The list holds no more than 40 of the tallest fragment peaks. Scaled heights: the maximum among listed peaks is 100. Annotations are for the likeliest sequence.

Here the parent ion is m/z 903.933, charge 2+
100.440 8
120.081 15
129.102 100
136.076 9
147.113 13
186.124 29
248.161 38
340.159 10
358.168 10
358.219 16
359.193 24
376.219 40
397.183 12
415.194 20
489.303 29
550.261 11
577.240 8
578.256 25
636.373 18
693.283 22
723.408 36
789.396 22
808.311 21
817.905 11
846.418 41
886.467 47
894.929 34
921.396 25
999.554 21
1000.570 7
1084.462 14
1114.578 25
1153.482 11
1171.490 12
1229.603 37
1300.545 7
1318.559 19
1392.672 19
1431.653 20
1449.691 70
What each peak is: [(120.081, "Imm-F"), (129.102, "y1-H2O+"), (136.076, "Imm-Y"), (147.113, "y1+"), (186.124, "int(GK)"), (248.161, "y2+"), (340.159, "b4-H2O+"), (358.168, "b4+"), (359.193, "y3-NH3+"), (376.219, "y3+"), (397.183, "b5-H2O+"), (415.194, "b5+"), (489.303, "y4+"), (550.261, "a6+"), (577.240, "b11-H2O++"), (578.256, "b6+"), (636.373, "y5+"), (693.283, "b7+"), (723.408, "y6+"), (789.396, "y13++"), (808.311, "b8+"), (817.905, "y14++"), (846.418, "y15++"), (886.467, "y7+"), (894.929, "precursor-H2O++"), (921.396, "b9+"), (999.554, "y8+"), (1084.462, "b10+"), (1114.578, "y9+"), (1153.482, "b11-H2O+"), (1171.490, "b11+"), (1229.603, "y10+"), (1300.545, "b12-H2O+"), (1318.559, "b12+"), (1392.672, "y11+"), (1431.653, "b13+"), (1449.691, "y12+")]
Putative peptide: DGGKGYDDIYSFIQTK
Confidence in the match: 0.99
Mods: none
Matched intensity: 97%
Cleavages seen: 15 of 15
Protein: OmpA/MotB domain protein (Celly_0087, F0RFW2)
Position in protein: 409-424
Organism: Cellulophaga lytica
Residues the ladder does not order: none

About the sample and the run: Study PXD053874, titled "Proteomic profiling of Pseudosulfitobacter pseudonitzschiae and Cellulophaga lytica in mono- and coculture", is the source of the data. Organisms in this study: Cellulophaga lytica and Pseudosulfitobacter pseudonitzschiae. Sample conditions: material: cells from agar colonies; medium: RMAR agar (1.2% agar). The enzyme used for digestion was trypsin. Fragment spectra were generated by HCD and measured on Orbitrap Exploris 480.